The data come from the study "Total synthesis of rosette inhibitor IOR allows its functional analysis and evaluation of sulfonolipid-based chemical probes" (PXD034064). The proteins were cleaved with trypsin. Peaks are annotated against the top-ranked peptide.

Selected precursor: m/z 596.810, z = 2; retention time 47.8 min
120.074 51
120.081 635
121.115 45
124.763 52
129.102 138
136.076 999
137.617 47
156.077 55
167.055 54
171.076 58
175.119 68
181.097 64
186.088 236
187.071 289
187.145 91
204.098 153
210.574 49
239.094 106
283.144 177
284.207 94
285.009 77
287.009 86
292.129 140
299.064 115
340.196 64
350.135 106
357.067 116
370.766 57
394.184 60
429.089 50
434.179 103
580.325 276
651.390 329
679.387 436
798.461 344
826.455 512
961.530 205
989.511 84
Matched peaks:
y2: 204.10
b6: 580.33
b7: 679.39
b7++: 340.20
b8: 826.46
b9: 989.51
y2-H2O: 186.09
y2-NH3: 187.07
y3-NH3: 350.14
a7: 651.39
a8: 798.46
int. YQ: 292.13
imm. F: 120.08
imm. Y: 136.08
Likeliest peptide: RTPPAGVFYQG
How sure: moderate
Close rivals: none close
Neutral mass: 1191.605 Da